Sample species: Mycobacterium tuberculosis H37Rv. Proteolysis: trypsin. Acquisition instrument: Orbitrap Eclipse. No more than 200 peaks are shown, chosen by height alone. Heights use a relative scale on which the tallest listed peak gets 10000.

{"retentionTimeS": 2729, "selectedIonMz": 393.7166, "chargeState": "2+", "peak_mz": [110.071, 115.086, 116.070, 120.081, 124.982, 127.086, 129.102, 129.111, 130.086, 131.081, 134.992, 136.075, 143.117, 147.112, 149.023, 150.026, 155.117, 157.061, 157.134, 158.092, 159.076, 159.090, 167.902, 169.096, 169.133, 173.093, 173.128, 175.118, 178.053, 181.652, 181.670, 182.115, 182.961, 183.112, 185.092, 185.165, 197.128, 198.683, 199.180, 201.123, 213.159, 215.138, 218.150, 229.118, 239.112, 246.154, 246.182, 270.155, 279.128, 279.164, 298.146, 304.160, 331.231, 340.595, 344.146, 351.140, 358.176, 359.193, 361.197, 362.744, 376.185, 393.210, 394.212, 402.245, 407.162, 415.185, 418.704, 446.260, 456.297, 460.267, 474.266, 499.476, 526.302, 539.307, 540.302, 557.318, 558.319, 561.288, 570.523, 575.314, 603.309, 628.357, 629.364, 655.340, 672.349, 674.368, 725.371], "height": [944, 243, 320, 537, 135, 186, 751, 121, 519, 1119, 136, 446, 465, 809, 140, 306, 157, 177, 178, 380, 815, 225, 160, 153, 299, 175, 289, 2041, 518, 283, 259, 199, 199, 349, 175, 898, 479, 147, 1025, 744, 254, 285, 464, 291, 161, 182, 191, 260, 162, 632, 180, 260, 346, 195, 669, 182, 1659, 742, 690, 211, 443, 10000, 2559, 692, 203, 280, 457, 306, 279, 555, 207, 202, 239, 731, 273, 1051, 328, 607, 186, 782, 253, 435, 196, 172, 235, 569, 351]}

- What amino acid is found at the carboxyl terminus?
  That is arginine (R).

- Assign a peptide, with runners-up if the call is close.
  SAAPVWR
Confidence: 99%

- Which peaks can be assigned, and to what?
  175.118 [y1], 361.197 [y2], 460.267 [y3], 557.318 [y4], 279.164 [y4(2+)], 628.357 [y5], 159.076 [b2], 158.092 [y1-17], 539.307 [y4-18], 540.302 [y4-17], 131.081 [a2], 159.090 [imm W], 558.319 [y4 13C], 629.364 [y5 13C]
Another precursor seems to contribute: IIDDLAK/2 at m/z 394.23, with 147.112 [y1], 218.150 [y2], 331.231 [y3], 446.260 [y4], 561.288 [y5], 674.368 [y6]